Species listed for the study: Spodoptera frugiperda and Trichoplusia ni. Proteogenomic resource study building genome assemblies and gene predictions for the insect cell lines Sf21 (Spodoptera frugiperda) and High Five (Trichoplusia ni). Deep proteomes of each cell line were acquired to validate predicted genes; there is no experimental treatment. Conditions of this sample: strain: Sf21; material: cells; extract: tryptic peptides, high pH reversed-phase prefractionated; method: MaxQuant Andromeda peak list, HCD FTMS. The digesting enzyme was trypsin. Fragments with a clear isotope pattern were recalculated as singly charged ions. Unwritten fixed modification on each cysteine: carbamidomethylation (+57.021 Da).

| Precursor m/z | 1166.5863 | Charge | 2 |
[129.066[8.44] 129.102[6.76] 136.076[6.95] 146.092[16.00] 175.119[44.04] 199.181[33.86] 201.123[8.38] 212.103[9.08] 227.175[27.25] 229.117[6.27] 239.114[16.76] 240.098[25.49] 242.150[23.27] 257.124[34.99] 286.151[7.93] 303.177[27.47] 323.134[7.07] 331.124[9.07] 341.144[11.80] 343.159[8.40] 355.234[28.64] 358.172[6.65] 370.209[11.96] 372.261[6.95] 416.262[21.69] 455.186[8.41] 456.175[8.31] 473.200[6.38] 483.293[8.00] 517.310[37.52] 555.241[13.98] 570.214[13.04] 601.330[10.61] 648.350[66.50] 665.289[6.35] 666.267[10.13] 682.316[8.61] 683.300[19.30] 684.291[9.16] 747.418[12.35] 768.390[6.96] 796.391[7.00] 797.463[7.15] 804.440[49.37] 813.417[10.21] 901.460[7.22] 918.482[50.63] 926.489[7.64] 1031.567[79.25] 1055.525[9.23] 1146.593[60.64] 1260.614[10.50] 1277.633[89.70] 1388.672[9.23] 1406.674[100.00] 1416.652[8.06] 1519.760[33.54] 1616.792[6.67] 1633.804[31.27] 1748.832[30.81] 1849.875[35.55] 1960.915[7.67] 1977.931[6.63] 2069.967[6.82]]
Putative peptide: ILQQTDNLEMDLNGVMTLQR
Confidence: very strong
Theoretical neutral mass: 2331.1563 Da
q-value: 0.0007
Observed mass: 2331.158 Da
Residues the ladder does not order: none
Fragment matches: y1 at 175.119, a2 at 199.181, int DL-CO at 201.123, b2 at 227.175, int DL at 229.117, int LQ at 242.150, int QQ at 257.124, y2-NH3 at 286.151, y2 at 303.177, int TDN at 331.124, int DNL at 343.159, b3 at 355.234, int QQT at 358.172, int LQQ at 370.209, y3 at 416.262, int QQTD at 473.200, b4 at 483.293, y4 at 517.310, y5 at 648.350, y6 at 747.418, b7-NH3 at 796.391, y7 at 804.440, b7 at 813.417, y8-NH3 at 901.460, y8 at 918.482, b8 at 926.489, y9 at 1031.567, y10 at 1146.593, y11-NH3 at 1260.614, y11 at 1277.633, y12-H2O at 1388.672, y12 at 1406.674, y13 at 1519.760, y14 at 1633.804, y15 at 1748.832, y16 at 1849.875, y17-NH3 at 1960.915, y17 at 1977.931